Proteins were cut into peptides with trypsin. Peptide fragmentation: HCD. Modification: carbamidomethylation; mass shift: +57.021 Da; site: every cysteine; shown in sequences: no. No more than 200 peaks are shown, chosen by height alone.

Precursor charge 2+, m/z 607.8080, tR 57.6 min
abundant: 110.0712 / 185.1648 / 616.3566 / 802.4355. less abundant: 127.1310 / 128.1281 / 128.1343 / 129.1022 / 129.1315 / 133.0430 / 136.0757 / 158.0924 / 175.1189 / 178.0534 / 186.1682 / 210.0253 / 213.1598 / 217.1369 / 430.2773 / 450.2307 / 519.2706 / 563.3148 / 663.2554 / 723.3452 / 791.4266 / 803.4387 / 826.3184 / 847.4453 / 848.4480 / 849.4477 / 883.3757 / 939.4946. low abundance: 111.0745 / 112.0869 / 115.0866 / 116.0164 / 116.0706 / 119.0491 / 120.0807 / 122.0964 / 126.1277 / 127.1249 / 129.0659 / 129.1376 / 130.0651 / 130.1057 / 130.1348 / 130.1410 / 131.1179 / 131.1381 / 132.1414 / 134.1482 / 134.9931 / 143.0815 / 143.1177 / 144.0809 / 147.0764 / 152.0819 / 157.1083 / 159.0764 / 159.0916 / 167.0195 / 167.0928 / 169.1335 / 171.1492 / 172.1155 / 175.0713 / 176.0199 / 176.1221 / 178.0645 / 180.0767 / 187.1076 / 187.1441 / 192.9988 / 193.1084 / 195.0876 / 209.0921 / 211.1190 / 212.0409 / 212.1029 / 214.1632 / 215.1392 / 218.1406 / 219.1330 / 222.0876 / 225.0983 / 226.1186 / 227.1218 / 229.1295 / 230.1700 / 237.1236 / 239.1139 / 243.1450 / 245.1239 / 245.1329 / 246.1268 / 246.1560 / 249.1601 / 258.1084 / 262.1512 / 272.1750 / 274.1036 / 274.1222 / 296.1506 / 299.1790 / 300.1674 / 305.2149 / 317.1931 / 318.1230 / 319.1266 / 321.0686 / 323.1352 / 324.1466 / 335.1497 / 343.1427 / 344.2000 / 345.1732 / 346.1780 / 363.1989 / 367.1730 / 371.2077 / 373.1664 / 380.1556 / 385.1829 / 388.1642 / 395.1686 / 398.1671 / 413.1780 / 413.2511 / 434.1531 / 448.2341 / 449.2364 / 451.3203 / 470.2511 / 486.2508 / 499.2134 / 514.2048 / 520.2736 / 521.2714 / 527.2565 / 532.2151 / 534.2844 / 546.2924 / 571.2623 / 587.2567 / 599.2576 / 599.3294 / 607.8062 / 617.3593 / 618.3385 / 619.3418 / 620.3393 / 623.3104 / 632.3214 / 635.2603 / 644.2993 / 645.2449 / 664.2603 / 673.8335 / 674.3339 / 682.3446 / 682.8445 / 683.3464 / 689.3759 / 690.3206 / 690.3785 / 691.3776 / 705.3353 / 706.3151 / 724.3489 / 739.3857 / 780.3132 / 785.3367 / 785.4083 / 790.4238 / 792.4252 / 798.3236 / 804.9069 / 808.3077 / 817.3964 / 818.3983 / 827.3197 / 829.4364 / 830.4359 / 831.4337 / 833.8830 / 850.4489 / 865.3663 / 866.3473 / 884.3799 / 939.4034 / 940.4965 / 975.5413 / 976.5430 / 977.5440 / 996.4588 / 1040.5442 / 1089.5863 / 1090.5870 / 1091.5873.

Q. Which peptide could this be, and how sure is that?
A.
1) SSTHWWLAAR, 0.99

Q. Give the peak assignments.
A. 110.07 -> immonium H; 111.07 -> immonium H M+1; 112.09 -> immonium R-NH3; 147.08 -> a2; 157.11 -> y1-H2O; 158.09 -> y1-NH3; 159.09 -> immonium W; 175.07 -> b2; 175.12 -> y1; 176.12 -> y1 M+1; 229.13 -> y2-NH3; 246.16 -> y2; 258.11 -> b3-H2O; 300.17 -> y3-NH3; 317.19 -> y3; 371.21 -> int WLA; 385.18 -> a4; 395.17 -> b4-H2O; 413.18 -> b4; 413.25 -> y4-NH3; 430.28 -> y4; 470.25 -> y7(2+); 486.25 -> int WWL; 571.26 -> a5; 599.26 -> b5; 599.33 -> y5-NH3; 607.81 -> prec(2+); 616.36 -> y5; 617.36 -> y5 M+1; 623.31 -> int HWWL; 785.34 -> b6; 785.41 -> y6-NH3; 802.44 -> y6; 803.44 -> y6 M+1; 939.49 -> y7; 940.50 -> y7 M+1; 1040.54 -> y8
Probable second peptide in the scan: VIMITGDNKGTAVAICR/3 at m/z 606.99, with 213.16 -> b2; 335.15 -> y2; 344.20 -> b3; 448.23 -> y3; 519.27 -> y4; 618.34 -> y5; 689.38 -> y6; 790.42 -> y7; 847.45 -> y8; 975.54 -> y9; 1089.59 -> y10